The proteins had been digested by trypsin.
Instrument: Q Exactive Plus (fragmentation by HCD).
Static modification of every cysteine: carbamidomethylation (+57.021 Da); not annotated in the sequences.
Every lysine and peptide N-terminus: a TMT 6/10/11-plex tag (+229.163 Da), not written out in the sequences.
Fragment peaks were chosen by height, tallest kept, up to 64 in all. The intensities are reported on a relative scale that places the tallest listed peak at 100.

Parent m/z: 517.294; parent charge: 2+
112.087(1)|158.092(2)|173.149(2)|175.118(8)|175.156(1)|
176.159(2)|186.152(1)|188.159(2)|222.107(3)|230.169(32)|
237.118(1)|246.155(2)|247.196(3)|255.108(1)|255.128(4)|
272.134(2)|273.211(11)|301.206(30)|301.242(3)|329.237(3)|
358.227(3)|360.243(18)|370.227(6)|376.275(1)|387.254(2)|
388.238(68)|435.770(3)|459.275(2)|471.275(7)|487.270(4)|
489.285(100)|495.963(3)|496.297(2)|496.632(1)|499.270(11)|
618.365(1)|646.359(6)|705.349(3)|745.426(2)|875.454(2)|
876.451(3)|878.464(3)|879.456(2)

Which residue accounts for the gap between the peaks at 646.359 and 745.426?
The residue mass of valine (V) is 99.068, which matches the gap of 99.067.

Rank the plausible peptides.
VTSEVNR (confidence 0.90)

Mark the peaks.
imm R-17 (112.087); y1-17 (158.092); y1 (175.118); cleaved tag (230.169); y2-17 (272.134); a1 (301.242); b1 (329.237); a4 (618.365); b4 (646.359); y6 (705.349); b5 (745.426)

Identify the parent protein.
Flotillin-2 (Flot2, Q60634), residues 391 to 397.